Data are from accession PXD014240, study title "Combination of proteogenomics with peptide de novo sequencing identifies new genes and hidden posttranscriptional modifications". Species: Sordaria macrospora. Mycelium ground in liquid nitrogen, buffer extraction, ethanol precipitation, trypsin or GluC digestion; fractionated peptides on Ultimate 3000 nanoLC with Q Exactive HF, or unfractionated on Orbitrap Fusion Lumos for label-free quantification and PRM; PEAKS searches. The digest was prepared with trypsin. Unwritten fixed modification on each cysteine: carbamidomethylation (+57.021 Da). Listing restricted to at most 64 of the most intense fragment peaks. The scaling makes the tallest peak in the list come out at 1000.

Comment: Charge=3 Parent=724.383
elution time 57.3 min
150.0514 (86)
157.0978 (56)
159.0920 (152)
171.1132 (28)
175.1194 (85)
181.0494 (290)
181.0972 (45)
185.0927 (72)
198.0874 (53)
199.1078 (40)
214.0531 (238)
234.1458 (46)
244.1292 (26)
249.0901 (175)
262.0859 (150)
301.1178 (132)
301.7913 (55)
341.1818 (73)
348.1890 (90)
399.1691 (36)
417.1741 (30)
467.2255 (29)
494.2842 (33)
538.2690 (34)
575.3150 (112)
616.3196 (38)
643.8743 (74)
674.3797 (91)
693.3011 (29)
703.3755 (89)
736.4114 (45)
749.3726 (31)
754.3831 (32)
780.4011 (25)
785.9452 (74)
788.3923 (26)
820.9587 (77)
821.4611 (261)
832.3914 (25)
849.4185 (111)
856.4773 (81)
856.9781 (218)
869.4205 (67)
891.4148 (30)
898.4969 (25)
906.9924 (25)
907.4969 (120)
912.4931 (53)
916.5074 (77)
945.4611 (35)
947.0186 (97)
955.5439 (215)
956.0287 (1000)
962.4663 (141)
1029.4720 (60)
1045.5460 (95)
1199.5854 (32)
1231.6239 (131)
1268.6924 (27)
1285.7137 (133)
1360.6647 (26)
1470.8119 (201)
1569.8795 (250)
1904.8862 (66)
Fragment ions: 175.1194: y1 | 494.2842: y3 | 849.4185: y6 | 1285.7137: y10 | 1470.8119: y12 | 1569.8795: y13 | 820.9587: y14++ | 856.4773: y15++ | 906.9924: y16++ | 955.5439: y17++ | 262.0859: b3 | 832.3914: y6-NH3 | 1268.6924: y10-NH3 | 898.4969: y16-NH3++ | 947.0186: y17-NH3++ | 198.0874: b3-CH4SO | 467.2255: b6-CH4SO | 244.1292: int(TAA) | 341.1818: int(PTAA)
Proposed sequence: GGM[Oxidation]PTAAVNAPLILPEEYRR - near certain
Modified residues: oxidation on M3
Chemical formula: C95H155N27O29S
Calculated monoisotopic mass: 2170.1205 Da
Intensity explained: 27%
Protein's organism: Sordaria macrospora
Residues whose order the peaks leave open: G1-M3, N9-A10, P11-L14, P15-E17, Y18-R19